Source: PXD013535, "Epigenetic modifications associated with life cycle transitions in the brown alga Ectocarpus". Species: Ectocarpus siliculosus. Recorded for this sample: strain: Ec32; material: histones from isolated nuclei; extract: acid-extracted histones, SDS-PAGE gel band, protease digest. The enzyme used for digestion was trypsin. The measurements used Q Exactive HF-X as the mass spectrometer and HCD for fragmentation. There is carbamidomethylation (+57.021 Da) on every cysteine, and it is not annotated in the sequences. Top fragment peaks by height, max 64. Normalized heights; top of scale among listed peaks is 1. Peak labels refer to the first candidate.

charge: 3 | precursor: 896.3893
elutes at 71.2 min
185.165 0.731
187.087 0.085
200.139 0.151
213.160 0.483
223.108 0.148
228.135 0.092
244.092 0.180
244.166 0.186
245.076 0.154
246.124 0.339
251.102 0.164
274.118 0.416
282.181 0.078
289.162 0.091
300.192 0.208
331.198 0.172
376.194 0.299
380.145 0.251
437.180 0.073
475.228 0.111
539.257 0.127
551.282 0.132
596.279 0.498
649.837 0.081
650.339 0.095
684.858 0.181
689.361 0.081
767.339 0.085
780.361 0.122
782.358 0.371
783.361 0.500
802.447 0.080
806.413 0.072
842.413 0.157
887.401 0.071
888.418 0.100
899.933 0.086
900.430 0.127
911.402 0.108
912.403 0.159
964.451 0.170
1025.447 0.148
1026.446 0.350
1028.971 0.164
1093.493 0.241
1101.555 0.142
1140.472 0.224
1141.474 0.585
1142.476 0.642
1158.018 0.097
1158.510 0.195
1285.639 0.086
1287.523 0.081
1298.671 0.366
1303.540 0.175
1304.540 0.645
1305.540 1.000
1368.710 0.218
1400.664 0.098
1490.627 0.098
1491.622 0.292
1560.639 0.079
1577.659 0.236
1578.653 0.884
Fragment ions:
mz,ion
244.092,b3
244.166,y2
331.198,y3
842.413,y14^2
899.933,y15^2
900.430,y15^2 13C
964.451,y16^2
1028.971,y17^2
1093.493,y18^2
1158.018,y19^2
1158.510,y19^2 13C
Best match: GADEEEEEDERPPEGMYFFVSPK, 0.90
Modifications: none; Precursor mass error: +3.0 ppm; Explained intensity: 12%; Backbone bonds with an ion: 9 of 22; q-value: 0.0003; Protein's organism: Ectocarpus siliculosus
Likely co-fragmented peptide: LVSWYDNEWGYSNR (2+), giving b2 213.160, y2 289.162, b3 300.192, y3 376.194, y4 539.257, y5 596.279, y6 782.358, y7 911.402, y8 1025.447, y9 1140.472, y10 1303.540